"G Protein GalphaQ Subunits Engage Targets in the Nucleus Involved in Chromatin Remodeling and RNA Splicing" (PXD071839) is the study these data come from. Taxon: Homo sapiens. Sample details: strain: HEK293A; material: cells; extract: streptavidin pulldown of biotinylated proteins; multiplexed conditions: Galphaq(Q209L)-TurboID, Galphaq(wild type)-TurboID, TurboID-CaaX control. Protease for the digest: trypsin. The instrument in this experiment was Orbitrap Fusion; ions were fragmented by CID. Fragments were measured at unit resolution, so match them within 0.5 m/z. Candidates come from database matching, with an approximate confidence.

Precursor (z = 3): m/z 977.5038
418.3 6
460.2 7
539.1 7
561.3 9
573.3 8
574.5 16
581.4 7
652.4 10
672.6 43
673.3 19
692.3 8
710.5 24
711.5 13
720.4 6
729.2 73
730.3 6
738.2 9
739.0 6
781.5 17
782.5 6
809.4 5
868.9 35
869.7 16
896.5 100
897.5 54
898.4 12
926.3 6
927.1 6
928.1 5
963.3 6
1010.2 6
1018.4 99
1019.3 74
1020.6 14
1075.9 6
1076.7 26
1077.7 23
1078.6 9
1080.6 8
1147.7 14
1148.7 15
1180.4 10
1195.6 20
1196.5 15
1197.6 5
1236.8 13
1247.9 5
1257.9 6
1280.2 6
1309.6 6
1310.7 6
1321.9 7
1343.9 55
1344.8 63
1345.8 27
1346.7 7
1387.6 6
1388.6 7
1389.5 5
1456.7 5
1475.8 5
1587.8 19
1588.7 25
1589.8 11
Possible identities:
  (tmtpro)-IYAEDPSN(deam)NFMPVAGPLVHLSTPR, probable, 90%
  (tmtpro)-IYAEDPSNN(deam)FMPVAGPLVHLSTPR, outside chance, 10%
Elemental formula: C126[13C]7H205N31[15N]2O39S
Calculated mass: 2929.4969 Da
Error: -2.5 ppm
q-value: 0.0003
Measured neutral mass: 2929.490 Da
Order not shown by the fragments: P6-S7, P12-V13, G15-L17, S21-R24
Assigned peaks (first sequence): 460.2 y4 | 573.3 y5 | 710.5 y6 | 809.4 y7 | 1076.7 y10 | 539.1 y10(2+) | 1147.7 y11 | 574.5 y11(2+) | 1343.9 y13 | 672.6 y13(2+) | 738.2 y14(2+) | 868.9 y16(2+) | 926.3 y17(2+) | 1018.4 y19(2+) | 418.3 b1 | 581.4 b2 | 652.4 b3 | 781.5 b4 | 896.5 b5 | 1080.6 b7 | 1195.6 b8 | 1309.6 b9 | 1456.7 b10 | 1587.8 b11 | 729.2 y14-H2O(2+) or b10(2+) | 711.5 y6 iso1 | 782.5 b4 iso1 | 897.5 b5 iso1 | 1196.5 b8 iso1 | 1310.7 b9 iso1